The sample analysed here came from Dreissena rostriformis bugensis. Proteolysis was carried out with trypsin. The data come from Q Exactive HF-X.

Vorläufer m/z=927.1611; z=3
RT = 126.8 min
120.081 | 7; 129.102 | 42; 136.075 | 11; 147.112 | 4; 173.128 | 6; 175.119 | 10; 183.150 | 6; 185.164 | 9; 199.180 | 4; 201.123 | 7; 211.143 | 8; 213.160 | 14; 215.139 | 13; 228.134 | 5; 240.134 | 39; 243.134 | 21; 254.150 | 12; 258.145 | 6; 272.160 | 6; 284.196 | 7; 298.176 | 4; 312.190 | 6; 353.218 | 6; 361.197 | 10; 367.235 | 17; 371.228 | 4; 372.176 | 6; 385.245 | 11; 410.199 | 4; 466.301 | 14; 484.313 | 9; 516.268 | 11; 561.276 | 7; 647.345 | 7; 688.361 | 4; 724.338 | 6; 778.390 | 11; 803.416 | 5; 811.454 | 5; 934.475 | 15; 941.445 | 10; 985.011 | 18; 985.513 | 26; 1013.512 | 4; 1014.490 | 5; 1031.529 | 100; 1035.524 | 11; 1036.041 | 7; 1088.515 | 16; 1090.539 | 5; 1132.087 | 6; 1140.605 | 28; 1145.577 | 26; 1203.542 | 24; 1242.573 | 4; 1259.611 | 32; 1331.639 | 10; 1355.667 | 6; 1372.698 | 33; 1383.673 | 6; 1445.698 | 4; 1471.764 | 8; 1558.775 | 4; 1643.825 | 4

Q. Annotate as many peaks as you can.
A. 175.119 [y1]; 647.345 [y6]; 778.390 [y7]; 941.445 [y8]; 1088.515 [y9]; 1203.542 [y10]; 1331.639 [y11]; 1558.775 [y13]; 985.011 [y17++]; 1140.605 [y20++]; 243.134 [b2]; 372.176 [b3]; 811.454 [b7]; 1132.087 [y20-NH3++]; 215.139 [a2]; 240.134 [int. SIG-H2O]; 258.145 [int. SIG]; 298.176 [int. PSL]; 312.190 [int. PLT]; 120.081 [F immonium]; 136.075 [Y immonium]; 985.513 [y17++ isotope]

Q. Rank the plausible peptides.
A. LEEKPLTPSLLNLKDFYMTNSIGR
Match probability: 99%